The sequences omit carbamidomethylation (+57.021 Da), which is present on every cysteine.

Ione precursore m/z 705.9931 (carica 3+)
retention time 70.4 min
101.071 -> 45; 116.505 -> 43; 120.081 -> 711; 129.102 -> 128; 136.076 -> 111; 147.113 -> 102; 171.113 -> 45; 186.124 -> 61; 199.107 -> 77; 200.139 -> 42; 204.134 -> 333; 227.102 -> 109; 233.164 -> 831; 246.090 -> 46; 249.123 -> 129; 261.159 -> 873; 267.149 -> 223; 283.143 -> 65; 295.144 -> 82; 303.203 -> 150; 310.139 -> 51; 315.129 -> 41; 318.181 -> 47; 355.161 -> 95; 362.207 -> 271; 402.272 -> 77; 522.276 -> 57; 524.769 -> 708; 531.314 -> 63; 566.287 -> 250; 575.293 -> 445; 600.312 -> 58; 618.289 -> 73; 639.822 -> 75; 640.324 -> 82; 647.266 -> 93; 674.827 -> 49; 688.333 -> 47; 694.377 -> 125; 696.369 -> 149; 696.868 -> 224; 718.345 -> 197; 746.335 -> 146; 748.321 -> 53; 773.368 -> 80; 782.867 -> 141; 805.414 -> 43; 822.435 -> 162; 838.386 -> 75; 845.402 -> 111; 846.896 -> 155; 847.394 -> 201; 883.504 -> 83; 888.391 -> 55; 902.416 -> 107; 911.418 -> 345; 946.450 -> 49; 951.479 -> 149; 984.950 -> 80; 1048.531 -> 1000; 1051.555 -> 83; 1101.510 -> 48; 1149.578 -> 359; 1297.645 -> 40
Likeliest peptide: FFEQESLTEDEMREGIR
Est. probability: 90%
Modified residues: none
Calculated mass: 2114.9579 Da
Precursor mass error: -0.2 ppm
Observed mass: 2114.957 Da
Stretches of unproven order: T8-R17
Ion assignments: 618.29 is y10(2+); 674.83 is y11(2+); 718.35 is y12(2+); 782.87 is y13(2+); 846.90 is y14(2+); 911.42 is y15(2+); 984.95 is y16(2+); 295.14 is b2; 838.39 is y14-NH3(2+); 902.42 is y15-H2O(2+); 267.15 is a2; 101.07 is imm(Q); 120.08 is imm(F); 847.39 is y14(2+) M+1
Likely co-fragmented peptide: LFTPEQYEVVGK/2 at m/z 705.37, with 147.11 is y1; 204.13 is y2; 261.16 is b2; 303.20 is y3; 362.21 is b3; 402.27 is y4; 531.31 is y5; 694.38 is y6; 822.44 is y7; 951.48 is y8; 1048.53 is y9; 1149.58 is y10

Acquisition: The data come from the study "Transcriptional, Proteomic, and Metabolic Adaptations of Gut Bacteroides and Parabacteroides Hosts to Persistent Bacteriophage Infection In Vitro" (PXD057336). Proteins were subjected to digestion with trypsin. Run on Orbitrap Exploris 480, fragmented with HCD.